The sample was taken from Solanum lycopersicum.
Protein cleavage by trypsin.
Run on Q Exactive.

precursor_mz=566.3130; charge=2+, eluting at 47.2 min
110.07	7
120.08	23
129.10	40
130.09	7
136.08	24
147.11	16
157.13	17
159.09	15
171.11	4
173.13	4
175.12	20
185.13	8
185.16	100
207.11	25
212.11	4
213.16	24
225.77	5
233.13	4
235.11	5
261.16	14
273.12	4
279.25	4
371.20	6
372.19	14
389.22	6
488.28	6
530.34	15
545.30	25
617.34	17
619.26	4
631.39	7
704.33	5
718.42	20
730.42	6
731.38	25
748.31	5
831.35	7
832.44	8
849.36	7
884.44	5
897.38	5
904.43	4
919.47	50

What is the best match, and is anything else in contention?
VISTWGVQNK (confident)

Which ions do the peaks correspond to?
129.10 -> y1-H2O; 130.09 -> y1-NH3; 147.11 -> y1; 159.09 -> Imm-W; 185.16 -> a2; 213.16 -> b2; 261.16 -> y2; 371.20 -> y3-H2O; 372.19 -> y3-NH3; 389.22 -> y3; 488.28 -> y4; 545.30 -> y5; 731.38 -> y6; 832.44 -> y7; 919.47 -> y8

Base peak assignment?
The m/z 185.16 peak is a2, meaning the first 2 residues (VI), charge 1+, minus CO.

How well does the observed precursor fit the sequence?
The deviation from the calculated m/z of 566.3115 is +2.7 ppm.

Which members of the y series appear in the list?
y1, y2, y3, y4, y5, y6, y7 and y8.